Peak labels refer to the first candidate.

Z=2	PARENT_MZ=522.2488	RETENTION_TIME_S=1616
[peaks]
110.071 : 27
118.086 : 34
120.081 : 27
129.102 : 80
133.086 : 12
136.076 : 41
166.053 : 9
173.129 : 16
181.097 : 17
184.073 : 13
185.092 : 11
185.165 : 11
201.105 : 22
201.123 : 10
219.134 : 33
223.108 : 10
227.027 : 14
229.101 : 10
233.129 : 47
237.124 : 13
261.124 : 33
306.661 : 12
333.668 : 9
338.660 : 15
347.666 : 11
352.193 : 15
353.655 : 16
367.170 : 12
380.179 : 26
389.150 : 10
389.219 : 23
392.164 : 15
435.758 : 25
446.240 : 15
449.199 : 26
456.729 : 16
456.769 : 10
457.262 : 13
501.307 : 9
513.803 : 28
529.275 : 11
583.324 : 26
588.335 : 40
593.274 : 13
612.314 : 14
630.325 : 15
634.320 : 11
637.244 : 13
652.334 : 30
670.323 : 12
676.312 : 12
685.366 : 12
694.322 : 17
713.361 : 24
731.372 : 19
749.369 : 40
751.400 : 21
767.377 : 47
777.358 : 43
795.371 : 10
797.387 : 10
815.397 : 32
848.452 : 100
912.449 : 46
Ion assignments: 118.086 y1; 219.134 y2; 652.334 y6; 815.397 y7; 912.449 y8; 456.729 y8²⁺; 229.101 b2; 392.164 b3; 201.123 y2-H2O; 588.335 y6-CH4SO; 634.320 y6-H2O; 751.400 y7-CH4SO; 797.387 y7-H2O; 848.452 y8-CH4SO; 353.655 b6-H2O²⁺; 201.105 a2; 389.219 int PYK; 446.240 int PYKG; 593.274 int PYKGM[Oxidation]; 694.322 int PYKGM[Oxidation]T; 136.076 immonium Y
Likeliest peptide: MPYKGM[Oxidation]TTV [very strong, 99%]
PTMs: oxidation on M6 | Chemical formula: C45H74N10O14S2 | Error: +0.3 ppm | Matched intensity: 39% | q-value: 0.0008 | Protein: Dihydropyrimidinase-related protein 3 (DPYSL3, Q14195) | Taxon: Homo sapiens | Measured neutral mass: 1042.483 Da

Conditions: Organism(s): Homo sapiens. Recorded for this sample: material: lung tumor tissue; clinical group: non-small cell lung carcinoma; extract: MHC class I immunoprecipitation (W6/32), eluted peptides. Digestion: none; peptides measured without protease treatment. Recorded on orbitrap.